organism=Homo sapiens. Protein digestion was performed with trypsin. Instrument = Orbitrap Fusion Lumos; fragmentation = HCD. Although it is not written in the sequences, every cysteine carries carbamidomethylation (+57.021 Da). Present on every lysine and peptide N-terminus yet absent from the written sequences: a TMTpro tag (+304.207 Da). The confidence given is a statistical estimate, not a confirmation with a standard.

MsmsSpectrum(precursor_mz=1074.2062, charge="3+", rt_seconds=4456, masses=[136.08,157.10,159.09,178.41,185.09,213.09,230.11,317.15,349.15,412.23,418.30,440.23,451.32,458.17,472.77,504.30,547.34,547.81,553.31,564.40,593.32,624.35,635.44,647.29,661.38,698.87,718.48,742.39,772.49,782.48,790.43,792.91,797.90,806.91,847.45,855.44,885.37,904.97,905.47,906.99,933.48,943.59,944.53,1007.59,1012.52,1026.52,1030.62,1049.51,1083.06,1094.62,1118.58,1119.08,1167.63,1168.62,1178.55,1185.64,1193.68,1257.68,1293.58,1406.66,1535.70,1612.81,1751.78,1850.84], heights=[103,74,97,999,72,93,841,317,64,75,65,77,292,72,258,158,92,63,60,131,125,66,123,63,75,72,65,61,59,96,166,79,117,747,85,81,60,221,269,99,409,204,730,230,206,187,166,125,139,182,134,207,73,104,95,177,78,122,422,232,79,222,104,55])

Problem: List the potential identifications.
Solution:
* LENEGSDEDIETDVLYSPQM(ox)ALK (confidence 99%)

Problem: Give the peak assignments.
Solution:
136.08 → Imm-Y
418.30 → b1
451.32 → y1
504.30 → y6++
547.34 → b2
547.81 → y7++
564.40 → y2
635.44 → y3
661.38 → b3
718.48 → y4-CH4SO
782.48 → y4
790.43 → b4
847.45 → b5
943.59 → y6-CH4SO
1007.59 → y6
1030.62 → y7-CH4SO
1049.51 → b7
1094.62 → y7
1178.55 → b8
1193.68 → y8-CH4SO
1257.68 → y8
1293.58 → b9
1406.66 → b10
1535.70 → b11
1751.78 → b13
1850.84 → b14

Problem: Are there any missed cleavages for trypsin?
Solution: None were missed.

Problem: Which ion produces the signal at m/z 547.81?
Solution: The peak at m/z 547.81 is the ion y7++, which here means the last 7 residues (SPQMALK), charge 2+.

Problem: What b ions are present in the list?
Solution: b1, b2, b3, b4, b5, b7, b8, b9, b10, b11, b13 and b14.

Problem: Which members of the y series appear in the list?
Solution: y1, y2, y3, y4, y6, y7 and y8.